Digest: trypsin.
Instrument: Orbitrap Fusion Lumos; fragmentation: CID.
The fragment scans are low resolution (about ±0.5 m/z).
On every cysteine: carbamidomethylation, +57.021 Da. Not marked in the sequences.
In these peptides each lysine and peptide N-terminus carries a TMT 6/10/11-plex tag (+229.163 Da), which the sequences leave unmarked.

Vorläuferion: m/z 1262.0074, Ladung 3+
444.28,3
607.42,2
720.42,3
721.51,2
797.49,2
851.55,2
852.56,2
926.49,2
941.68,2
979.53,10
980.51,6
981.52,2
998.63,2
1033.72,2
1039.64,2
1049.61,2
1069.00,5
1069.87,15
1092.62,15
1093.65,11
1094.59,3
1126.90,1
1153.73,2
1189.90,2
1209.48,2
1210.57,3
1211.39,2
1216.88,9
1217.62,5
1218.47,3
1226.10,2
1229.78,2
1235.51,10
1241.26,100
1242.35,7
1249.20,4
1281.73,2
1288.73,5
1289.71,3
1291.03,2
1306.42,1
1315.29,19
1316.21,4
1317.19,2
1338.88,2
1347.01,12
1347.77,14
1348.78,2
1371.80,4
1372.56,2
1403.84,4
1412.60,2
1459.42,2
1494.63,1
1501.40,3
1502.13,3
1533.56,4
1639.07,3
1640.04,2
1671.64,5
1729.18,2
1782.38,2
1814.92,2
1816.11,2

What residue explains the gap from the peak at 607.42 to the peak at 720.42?
Subtraction gives 113.00, which matches the residue mass of leucine or isoleucine (L/I) (113.08).

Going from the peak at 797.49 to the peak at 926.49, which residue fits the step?
gap=129.00; residue=glutamate (E); residue mass=129.04

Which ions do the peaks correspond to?
797.49 = y4; 926.49 = y5; 1281.73 = y8; 1033.72 = y13 2+; 1069.00 = y14 2+; 1347.01 = y19 2+; 444.28 = b2; 607.42 = b3; 720.42 = b4; 979.53 = b6; 1092.62 = b7; 1288.73 = b9; 721.51 = b4 13C; 980.51 = b6 13C; 1093.65 = b7 13C; 1289.71 = b9 13C

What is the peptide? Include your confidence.
VDYIMQLPVPM[Oxidation]DAALNKEELLEYEEK
Probability correct: 99%

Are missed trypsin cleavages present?
Cleavage was missed after K17, for a total of 1.

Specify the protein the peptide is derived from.
Ubiquitin carboxyl-terminal hydrolase 5 (USP5, P45974), residues 483 to 508.